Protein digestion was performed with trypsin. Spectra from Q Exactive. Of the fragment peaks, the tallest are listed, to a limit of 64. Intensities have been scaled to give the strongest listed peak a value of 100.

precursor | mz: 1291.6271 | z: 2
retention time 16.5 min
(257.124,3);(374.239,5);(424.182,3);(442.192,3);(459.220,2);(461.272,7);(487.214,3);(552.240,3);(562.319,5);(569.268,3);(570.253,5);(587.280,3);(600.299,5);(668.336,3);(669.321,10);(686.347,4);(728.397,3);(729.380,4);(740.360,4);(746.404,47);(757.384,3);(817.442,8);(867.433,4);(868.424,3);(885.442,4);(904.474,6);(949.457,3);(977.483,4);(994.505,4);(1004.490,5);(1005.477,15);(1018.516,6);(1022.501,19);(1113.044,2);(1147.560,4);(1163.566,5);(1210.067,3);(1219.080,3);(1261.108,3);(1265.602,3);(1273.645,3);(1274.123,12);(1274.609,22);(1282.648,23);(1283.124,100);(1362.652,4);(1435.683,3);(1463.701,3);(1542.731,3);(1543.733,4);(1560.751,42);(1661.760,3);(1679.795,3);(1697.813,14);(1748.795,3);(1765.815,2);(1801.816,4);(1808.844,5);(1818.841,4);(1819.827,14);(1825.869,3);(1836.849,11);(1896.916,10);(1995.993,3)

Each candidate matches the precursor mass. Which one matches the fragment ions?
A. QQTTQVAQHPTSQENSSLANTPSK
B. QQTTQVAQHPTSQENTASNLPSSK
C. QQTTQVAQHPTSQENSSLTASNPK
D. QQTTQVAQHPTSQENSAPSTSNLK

D, namely QQTTQVAQHPTSQENSAPSTSNLK. b and y ions with a match: 22 for A, 20 for B, 22 for C and 26 for D.

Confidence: 99%
What each peak is: {"257.124": "b(2)", "374.239": "y(3)", "442.192": "b(4)-NH3", "459.220": "b(4)", "461.272": "y(4)", "487.214": "int(PSTSN)", "562.319": "y(5)", "569.268": "b(5)-H2O", "570.253": "b(5)-NH3", "587.280": "b(5)", "600.299": "int(PSTSNL)", "668.336": "b(6)-H2O", "669.321": "b(6)-NH3", "686.347": "b(6)", "728.397": "y(7)-H2O", "729.380": "y(7)-NH3", "740.360": "b(7)-NH3", "746.404": "y(7)", "757.384": "b(7)", "817.442": "y(8)", "867.433": "b(8)-H2O", "868.424": "b(8)-NH3", "885.442": "b(8)", "904.474": "y(9)", "994.505": "a(9)", "1004.490": "b(9)-H2O", "1005.477": "b(9)-NH3", "1018.516": "y(10)", "1022.501": "b(9)", "1113.044": "y(21)^2", "1147.560": "y(11)", "1163.566": "y(22)^2", "1210.067": "b(23)-NH3^2", "1219.080": "y(23)-NH3^2", "1283.124": "p-NH3^2", "1362.652": "y(13)", "1435.683": "b(13)", "1463.701": "y(14)", "1542.731": "y(15)-H2O", "1543.733": "y(15)-NH3", "1560.751": "y(15)", "1661.760": "b(15)-NH3", "1679.795": "y(16)-H2O", "1697.813": "y(16)", "1748.795": "b(16)-NH3", "1765.815": "b(16)", "1808.844": "y(17)-NH3", "1818.841": "b(17)-H2O", "1819.827": "b(17)-NH3", "1825.869": "y(17)", "1836.849": "b(17)", "1896.916": "y(18)"}